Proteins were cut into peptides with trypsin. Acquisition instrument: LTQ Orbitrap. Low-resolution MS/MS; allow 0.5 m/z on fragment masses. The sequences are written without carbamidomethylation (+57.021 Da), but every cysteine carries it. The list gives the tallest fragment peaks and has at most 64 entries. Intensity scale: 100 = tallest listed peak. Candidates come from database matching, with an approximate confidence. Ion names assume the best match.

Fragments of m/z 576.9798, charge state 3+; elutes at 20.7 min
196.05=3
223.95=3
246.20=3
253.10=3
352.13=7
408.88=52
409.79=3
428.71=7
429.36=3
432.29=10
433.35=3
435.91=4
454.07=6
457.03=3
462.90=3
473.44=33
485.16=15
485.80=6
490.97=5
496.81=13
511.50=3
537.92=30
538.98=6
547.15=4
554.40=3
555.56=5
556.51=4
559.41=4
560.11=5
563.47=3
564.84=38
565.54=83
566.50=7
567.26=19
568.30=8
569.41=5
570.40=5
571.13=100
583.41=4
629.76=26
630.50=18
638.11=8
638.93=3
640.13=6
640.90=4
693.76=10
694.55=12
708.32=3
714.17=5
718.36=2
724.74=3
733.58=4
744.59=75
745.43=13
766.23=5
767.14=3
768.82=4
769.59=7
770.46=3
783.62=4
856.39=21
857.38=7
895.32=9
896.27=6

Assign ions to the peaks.
246.20 = y(2), 408.88 = y(7)^2, 432.29 = y(4), 433.35 = y(4) M+1, 473.44 = y(8)^2, 496.81 = y(13)^3, 537.92 = y(9)^2, 547.15 = y(5), 567.26 = b(5)-NH3, 568.30 = b(5)-NH3 M+1, 571.13 = precursor-H2O^3, 629.76 = y(11)^2, 693.76 = y(12)^2, 744.59 = y(13)^2, 895.32 = b(8)-H2O, 896.27 = b(8)-H2O M+1

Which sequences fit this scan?
QLTQLAEELRDSVAR - high